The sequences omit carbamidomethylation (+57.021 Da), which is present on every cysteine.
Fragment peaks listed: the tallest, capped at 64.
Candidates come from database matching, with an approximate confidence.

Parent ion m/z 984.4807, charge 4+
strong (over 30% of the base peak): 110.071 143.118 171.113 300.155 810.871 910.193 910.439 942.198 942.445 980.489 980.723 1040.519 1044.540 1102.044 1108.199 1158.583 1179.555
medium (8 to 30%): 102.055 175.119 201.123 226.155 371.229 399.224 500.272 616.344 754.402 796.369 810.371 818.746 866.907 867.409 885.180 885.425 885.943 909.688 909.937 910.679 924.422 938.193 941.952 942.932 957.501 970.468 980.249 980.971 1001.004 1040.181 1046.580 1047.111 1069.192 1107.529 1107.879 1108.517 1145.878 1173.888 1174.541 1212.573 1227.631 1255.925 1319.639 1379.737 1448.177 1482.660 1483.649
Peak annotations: 175.119 -> y1; 616.344 -> y11 2+; 754.402 -> y13 2+; 957.501 -> y17 2+; 1001.004 -> y18 2+; 1044.540 -> y19 2+; 1102.044 -> y20 2+; 1158.583 -> y21 2+; 1040.181 -> y27 3+; 1069.192 -> y28 3+; 1107.529 -> y29 3+; 1145.878 -> y30 3+; 1179.555 -> y31 3+; 1212.573 -> y32 3+; 909.688 -> y32 4+; 941.952 -> y33 4+; 171.113 -> b2; 300.155 -> b3; 399.224 -> b4; 500.272 -> b5; 1482.660 -> b13; 810.371 -> b14 2+; 866.907 -> b15 2+; 924.422 -> b16 2+; 143.118 -> a2; 371.229 -> a4; 201.123 -> VT internal; 226.155 -> PK internal; 102.055 -> immonium E; 110.071 -> immonium H; 810.871 -> b14 2+ M+1; 867.409 -> b15 2+ M+1; 909.937 -> y32 4+ M+1; 910.193 -> y32 4+ M+2; 910.439 -> y32 4+ M+3; 942.198 -> y33 4+ M+1; 942.445 -> y33 4+ M+2; 1040.519 -> y27 3+ M+1
Proposed peptides:
1) GLEVTDDSPKYNYHLDSSGSYVFENTVATVMALRR, fairly confident, 90%
Modified residues: none; Molecular formula: C172H264N46O58S; Calculated monoisotopic mass: 3933.8843 Da; Precursor error: +2.4 ppm; Intensity explained: 69%; Bonds covered: 16 of 34; Source protein: Alanine--tRNA ligase, cytoplasmic (AARS1, P49588); Order taken from the database: G1-L2, P9-Y13, G19-V22, F23-E24, N25-R34

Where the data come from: Organism: Homo sapiens. Experimental condition: extract: whole proteome; method: triplex SILAC (light/medium/heavy), basic reversed-phase fractionation, Q Exactive; silac mix: light DMSO, medium lenalidomide 1 uM, heavy lenalidomide 10 uM; fraction: 02. Protein cleavage by trypsin. Ions fragmented via HCD.